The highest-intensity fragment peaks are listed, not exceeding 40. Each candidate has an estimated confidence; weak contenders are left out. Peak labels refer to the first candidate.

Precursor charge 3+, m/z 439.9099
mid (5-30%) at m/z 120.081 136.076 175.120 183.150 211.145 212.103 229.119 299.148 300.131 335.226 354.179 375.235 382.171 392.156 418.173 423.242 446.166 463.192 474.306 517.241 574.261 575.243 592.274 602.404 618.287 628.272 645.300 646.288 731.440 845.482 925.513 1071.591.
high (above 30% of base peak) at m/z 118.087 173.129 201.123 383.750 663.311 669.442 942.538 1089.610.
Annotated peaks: 120.081 (Imm-F), 175.120 (y1), 201.123 (a2), 229.119 (b2), 375.235 (y3), 423.242 (y7(2+)), 474.306 (y4), 602.404 (y5), 731.440 (y6), 845.482 (y7), 925.513 (y8-17), 942.538 (y8), 1071.591 (y9-18), 1089.610 (y9)
Proposed sequence: DIFPNEKVLSR [very high]
From protein: DNA excision repair protein ERCC-6-like (ERCC6L, Q2NKX8); Residues: 49-59; Measured neutral mass: 1316.708 Da; Order not shown by the fragments: D1-I2, L9-S10

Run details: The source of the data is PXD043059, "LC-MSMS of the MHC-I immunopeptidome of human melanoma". Sample: Homo sapiens. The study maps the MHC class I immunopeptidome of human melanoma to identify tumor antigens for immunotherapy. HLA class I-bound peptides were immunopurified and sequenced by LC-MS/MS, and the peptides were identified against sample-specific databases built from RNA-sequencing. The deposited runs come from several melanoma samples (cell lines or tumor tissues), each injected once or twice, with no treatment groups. Conditions of this sample: extract: MHC class I immunoprecipitated peptides. Digestion protocol: none (no protease). MS instrument: orbitrap.